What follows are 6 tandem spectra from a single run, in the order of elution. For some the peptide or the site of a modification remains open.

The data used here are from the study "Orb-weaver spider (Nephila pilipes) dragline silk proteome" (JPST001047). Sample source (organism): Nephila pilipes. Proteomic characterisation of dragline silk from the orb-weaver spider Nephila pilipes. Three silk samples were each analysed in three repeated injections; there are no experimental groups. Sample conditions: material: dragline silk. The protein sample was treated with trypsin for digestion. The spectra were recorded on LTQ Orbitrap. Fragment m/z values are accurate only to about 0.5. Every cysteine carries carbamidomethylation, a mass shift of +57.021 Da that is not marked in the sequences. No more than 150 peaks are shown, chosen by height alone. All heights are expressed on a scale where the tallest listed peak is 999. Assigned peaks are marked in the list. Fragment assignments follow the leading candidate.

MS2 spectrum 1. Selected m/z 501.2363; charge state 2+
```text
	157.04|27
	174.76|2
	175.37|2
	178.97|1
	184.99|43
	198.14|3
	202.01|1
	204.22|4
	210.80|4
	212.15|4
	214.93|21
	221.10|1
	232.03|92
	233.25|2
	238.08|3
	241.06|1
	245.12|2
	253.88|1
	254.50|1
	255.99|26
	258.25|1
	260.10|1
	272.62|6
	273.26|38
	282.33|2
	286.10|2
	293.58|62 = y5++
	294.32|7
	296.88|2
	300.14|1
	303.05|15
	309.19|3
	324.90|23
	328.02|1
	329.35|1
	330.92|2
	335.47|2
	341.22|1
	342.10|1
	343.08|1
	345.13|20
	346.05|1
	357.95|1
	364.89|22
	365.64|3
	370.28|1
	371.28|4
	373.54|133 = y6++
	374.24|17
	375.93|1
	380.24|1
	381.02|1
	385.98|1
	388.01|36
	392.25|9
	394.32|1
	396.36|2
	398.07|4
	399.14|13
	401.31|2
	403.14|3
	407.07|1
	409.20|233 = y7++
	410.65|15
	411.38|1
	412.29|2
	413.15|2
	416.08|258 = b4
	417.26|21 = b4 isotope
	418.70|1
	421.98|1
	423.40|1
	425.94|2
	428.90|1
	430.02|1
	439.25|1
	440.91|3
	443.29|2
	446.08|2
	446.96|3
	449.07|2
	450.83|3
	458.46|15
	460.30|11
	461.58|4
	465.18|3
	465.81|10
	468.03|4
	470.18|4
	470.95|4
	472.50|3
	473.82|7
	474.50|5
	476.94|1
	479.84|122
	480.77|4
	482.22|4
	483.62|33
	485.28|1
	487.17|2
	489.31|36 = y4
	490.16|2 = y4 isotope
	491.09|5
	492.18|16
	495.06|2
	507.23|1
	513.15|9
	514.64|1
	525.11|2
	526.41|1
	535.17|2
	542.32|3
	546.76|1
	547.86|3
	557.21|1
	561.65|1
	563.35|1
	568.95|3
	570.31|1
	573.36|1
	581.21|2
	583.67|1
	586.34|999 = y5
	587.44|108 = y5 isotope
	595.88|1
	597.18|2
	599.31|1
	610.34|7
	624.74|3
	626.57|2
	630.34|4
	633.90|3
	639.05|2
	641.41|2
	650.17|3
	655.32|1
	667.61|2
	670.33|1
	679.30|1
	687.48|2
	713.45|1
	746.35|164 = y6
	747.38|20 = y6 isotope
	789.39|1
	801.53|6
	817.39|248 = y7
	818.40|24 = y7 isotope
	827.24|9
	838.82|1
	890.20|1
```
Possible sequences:
#1 AIACPPGCR [confident, 99%]
Molecular formula: C40H68N14O12S2

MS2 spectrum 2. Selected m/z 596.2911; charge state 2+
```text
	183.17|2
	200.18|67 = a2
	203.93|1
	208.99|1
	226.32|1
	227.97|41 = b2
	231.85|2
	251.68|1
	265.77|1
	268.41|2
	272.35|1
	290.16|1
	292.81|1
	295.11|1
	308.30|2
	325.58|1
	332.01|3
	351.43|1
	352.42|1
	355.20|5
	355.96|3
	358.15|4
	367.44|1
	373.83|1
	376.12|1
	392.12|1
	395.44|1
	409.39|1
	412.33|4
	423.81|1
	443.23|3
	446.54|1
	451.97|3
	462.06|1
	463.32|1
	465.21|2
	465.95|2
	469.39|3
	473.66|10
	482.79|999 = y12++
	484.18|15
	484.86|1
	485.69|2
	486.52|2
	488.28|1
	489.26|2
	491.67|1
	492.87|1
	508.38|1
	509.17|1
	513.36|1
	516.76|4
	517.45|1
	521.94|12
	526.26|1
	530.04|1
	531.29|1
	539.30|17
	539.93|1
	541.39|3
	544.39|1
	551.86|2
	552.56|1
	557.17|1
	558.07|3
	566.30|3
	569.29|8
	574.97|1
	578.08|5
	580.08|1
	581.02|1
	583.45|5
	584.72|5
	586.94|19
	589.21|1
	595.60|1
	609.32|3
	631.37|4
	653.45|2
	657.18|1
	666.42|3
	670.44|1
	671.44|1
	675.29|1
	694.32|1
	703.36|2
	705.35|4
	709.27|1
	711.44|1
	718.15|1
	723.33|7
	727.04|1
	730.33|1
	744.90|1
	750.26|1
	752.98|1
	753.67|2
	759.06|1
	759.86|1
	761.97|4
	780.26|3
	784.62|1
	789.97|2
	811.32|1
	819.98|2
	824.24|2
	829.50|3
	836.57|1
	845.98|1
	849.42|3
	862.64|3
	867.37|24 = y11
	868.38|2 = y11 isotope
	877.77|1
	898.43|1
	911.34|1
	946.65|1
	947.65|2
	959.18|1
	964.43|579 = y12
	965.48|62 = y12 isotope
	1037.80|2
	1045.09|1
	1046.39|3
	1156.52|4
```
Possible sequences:
#1 NIPSGGGSGGGGFK [fairly confident, 90%]
Molecular formula: C50H78N16O18
Source protein: Uncharacterized protein (NPIL_72661, A0A8X6MMH5)
Protein positions: 344-357

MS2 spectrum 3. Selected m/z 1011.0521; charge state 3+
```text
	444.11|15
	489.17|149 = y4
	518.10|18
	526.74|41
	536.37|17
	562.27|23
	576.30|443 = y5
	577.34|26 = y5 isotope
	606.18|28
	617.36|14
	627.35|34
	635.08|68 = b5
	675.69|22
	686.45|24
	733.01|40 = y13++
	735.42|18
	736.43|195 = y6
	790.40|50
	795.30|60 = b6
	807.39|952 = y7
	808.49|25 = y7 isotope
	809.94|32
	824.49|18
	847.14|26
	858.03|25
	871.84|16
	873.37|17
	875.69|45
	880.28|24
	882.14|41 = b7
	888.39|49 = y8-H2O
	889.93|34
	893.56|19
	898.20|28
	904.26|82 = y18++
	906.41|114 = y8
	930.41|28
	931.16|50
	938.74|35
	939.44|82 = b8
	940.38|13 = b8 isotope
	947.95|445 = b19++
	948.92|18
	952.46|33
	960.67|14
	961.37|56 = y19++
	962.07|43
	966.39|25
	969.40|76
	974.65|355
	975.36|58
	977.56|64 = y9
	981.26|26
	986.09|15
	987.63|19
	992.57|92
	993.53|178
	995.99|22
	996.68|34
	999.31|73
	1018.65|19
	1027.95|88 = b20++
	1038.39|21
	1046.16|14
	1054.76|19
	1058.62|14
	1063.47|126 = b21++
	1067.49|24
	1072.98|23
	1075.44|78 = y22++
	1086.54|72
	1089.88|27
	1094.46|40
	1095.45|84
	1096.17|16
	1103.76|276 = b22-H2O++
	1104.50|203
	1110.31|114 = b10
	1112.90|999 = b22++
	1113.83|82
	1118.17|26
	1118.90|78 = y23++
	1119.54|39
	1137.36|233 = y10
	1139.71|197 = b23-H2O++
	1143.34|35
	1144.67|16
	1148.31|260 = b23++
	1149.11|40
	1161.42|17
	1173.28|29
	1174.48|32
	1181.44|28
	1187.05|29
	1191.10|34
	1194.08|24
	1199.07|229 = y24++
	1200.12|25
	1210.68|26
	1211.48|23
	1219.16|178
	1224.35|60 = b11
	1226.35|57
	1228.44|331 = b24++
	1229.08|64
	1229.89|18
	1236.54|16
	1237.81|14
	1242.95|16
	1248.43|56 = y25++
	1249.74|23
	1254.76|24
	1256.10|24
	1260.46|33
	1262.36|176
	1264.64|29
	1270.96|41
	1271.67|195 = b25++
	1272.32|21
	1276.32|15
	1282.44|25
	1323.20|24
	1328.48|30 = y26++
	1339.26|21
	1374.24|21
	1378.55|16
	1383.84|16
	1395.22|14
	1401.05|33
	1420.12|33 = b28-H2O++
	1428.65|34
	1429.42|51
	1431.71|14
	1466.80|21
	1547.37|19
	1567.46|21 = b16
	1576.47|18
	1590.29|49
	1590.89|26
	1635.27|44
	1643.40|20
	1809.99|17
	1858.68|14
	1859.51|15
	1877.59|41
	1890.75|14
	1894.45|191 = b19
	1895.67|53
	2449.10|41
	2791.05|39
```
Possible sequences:
#1 QCSCVCSGGNNGGGGN[Deamidated]NNVCAVACSPGCR [doubtful, 35%]
#2 QCSCVCSGGNNGGGGNN[Deamidated]NVCAVACSPGCR [doubtful, 25%]
#3 QCSCVCSGGNN[Deamidated]GGGGNNNVCAVACSPGCR [doubtful, 20%]
#4 QCSCVCSGGNNGGGGNNN[Deamidated]VCAVACSPGCR [doubtful, 15%]
Source protein: Spider silk-constituting element SpiCE-NMa2A1 (SpiCE-NMa2A1, A0A8X6UPN3)
Protein positions: 86-114

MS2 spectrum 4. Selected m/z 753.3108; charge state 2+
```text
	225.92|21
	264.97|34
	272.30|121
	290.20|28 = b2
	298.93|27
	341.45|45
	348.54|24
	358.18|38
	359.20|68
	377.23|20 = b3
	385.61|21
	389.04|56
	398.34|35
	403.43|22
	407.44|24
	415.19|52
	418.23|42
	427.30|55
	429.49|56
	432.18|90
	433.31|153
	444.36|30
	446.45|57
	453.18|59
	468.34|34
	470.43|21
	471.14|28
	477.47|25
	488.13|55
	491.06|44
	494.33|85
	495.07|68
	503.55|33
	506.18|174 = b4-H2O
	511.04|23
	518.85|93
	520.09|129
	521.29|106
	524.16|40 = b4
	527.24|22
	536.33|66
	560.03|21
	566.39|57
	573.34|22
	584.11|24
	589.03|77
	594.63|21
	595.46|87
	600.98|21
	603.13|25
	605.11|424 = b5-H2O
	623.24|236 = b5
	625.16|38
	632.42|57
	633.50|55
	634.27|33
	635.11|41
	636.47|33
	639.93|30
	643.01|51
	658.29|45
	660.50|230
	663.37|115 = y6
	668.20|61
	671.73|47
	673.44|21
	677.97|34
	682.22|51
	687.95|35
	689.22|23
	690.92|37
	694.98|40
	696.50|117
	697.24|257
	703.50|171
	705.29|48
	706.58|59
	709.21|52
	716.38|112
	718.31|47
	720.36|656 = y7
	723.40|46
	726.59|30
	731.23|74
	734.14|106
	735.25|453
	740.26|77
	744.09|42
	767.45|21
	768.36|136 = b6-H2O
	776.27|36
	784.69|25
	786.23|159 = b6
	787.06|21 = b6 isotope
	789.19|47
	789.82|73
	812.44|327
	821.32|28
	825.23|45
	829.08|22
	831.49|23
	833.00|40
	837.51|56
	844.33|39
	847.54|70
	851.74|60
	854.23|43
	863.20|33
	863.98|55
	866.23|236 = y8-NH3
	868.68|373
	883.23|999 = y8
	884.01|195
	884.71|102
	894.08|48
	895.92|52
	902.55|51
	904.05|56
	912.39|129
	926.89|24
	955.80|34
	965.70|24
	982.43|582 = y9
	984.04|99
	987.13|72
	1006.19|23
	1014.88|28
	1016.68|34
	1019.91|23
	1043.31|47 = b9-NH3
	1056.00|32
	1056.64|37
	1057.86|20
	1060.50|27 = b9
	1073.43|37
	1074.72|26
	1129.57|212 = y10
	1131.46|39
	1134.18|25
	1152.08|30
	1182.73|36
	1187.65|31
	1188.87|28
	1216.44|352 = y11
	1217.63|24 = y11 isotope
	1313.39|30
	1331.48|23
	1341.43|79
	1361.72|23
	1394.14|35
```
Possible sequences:
#1 CQ[Deamidated]SFVYGGCQGNK [confident, 99%]
Molecular formula: C62H92N18O22S2

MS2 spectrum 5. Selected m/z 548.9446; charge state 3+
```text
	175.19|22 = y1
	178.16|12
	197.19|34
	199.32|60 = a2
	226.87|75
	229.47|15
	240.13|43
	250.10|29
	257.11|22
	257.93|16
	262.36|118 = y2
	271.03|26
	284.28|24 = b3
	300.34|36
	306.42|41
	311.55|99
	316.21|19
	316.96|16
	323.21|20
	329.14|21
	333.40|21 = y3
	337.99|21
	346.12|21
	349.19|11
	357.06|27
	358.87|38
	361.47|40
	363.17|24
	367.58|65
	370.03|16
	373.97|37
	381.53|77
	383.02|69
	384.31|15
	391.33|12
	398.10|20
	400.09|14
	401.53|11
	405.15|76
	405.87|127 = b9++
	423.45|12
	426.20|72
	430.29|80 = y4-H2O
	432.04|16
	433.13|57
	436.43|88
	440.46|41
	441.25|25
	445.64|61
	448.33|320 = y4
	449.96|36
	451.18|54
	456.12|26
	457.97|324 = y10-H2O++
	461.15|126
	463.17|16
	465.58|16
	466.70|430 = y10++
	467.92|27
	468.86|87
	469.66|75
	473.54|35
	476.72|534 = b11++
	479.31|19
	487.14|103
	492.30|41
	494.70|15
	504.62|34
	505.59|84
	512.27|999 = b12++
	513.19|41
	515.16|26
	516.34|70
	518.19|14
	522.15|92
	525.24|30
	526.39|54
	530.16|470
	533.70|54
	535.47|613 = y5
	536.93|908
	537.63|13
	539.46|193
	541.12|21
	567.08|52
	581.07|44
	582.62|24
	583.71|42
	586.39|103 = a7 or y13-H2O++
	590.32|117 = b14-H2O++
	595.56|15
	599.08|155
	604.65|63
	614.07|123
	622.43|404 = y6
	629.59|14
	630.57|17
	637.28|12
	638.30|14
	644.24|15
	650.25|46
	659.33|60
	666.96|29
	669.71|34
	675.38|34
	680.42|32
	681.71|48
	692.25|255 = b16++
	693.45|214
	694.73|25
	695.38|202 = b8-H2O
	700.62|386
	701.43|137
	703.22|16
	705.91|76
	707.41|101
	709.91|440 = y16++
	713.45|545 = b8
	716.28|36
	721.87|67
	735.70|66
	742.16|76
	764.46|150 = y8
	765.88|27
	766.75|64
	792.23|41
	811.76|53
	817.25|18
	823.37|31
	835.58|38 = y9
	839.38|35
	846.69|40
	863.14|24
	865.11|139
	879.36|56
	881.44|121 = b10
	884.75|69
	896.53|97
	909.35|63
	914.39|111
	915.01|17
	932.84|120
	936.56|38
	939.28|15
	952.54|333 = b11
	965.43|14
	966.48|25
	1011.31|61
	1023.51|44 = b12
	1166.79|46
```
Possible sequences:
#1 ILGGN[Deamidated]SAVPAAASSDASR [fairly confident, 90%]
Molecular formula: C67H113N21O27
Source protein: Major ampullate spidroin 1D variant 1 (MaSp1D1, A0A8X6QZ34)
Protein positions: 1160-1177

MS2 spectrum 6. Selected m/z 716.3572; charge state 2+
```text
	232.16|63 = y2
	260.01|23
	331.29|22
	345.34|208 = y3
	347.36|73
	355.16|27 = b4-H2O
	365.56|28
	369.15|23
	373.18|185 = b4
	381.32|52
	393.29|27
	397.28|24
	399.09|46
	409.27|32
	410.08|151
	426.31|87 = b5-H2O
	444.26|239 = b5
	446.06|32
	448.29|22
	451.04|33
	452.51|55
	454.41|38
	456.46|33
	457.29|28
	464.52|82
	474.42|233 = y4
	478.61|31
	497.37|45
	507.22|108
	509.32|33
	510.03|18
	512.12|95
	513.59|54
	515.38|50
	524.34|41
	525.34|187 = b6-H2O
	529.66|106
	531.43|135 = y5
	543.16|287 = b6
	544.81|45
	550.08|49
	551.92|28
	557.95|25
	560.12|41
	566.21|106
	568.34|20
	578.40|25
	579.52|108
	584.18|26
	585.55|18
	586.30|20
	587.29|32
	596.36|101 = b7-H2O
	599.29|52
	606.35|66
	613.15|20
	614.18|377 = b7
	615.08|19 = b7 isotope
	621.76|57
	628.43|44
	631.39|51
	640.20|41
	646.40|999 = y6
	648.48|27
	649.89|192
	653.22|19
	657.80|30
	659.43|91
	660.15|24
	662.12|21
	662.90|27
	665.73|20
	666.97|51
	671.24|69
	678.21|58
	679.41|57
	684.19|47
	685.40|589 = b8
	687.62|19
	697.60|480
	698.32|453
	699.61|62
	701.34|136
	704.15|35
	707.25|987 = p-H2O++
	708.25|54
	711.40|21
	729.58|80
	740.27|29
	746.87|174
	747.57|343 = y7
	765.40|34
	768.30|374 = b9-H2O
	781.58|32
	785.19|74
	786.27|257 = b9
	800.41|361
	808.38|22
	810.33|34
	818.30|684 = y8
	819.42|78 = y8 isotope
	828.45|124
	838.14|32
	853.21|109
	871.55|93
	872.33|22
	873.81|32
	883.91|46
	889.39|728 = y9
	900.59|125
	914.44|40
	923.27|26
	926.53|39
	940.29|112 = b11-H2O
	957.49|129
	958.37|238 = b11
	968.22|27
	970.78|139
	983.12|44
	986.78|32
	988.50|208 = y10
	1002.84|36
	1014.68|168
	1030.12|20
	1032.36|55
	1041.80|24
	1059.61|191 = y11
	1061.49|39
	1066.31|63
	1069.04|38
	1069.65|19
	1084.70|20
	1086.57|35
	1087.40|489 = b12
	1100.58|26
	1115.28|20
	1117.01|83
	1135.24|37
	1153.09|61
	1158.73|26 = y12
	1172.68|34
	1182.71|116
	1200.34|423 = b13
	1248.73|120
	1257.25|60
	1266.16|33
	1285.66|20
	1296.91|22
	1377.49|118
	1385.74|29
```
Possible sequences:
#1 N[Deamidated]SAVAVAATN[Deamidated]GELGR [confident, 99%]
Molecular formula: C58H98N18O24
Source protein: Major ampullate spidroin 1D variant 1 (MaSp1D1, A0A8X6QZ34)
Protein positions: 217-231